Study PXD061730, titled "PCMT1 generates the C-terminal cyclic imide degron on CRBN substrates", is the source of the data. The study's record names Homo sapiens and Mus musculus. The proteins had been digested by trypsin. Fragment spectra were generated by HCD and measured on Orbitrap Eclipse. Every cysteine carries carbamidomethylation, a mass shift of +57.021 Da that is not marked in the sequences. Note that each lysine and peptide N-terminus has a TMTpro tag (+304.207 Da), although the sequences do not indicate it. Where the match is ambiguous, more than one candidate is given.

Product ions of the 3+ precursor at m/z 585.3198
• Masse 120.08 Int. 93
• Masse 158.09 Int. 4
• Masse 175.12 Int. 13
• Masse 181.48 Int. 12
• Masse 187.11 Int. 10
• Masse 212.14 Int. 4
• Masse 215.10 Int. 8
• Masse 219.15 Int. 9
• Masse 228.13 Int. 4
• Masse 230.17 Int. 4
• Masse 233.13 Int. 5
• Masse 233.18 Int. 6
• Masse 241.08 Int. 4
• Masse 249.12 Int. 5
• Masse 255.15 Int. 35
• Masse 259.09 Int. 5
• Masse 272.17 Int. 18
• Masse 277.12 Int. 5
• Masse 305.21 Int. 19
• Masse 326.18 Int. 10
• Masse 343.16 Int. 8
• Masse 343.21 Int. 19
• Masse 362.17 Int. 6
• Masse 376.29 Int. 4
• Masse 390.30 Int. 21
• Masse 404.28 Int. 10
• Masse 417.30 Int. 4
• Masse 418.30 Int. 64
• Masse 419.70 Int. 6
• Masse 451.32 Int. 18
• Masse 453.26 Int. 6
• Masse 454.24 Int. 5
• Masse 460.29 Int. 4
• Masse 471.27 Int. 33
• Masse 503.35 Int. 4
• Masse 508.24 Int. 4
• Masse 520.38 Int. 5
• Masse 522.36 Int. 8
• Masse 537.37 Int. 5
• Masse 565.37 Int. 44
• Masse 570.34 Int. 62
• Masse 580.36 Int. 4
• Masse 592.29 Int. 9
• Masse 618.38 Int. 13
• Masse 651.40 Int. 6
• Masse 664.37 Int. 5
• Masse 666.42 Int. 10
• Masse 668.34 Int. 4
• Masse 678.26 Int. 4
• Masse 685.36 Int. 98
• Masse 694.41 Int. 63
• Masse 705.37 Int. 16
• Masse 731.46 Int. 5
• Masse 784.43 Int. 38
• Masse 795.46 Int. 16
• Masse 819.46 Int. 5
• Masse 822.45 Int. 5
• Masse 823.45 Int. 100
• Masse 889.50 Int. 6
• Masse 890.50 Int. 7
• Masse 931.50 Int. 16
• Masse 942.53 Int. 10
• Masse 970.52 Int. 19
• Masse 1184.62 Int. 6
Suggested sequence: IFEEFVDVQAPR (confident)
Theoretical neutral mass: 1752.9371 Da
Mass error: +0.3 ppm
Matched intensity: 82%
Identified fragments:
- 823.45: b4
- 685.36: y6
- 120.08: immonium F
- 418.30: b1
- 694.41: b3
- 570.34: y5
- 565.37: b2
- 784.43: y7
- 255.15: y2-NH3
- 471.27: y4
- 390.30: a1
- 305.21: whole tag
- 343.21: y3
- 970.52: b5
- 272.17: y2
- 931.50: y8
- 795.46: a4
- 175.12: y1
- 666.42: a3
- 326.18: y3-NH3
- 187.11: internal VD-CO
- 942.53: a5
- 343.16: internal DVQ
- 215.10: internal VD
- 1184.62: b7
- 453.26: y4-H2O
- 362.17: internal FVD
- 454.24: y4-NH3
- 537.37: a2
- 277.12: internal FE
- 249.12: internal FE-CO
- 259.09: internal EE
- 228.13: internal VQ
- 241.08: internal EE-H2O
- 158.09: y1-NH3
- 668.34: y6-NH3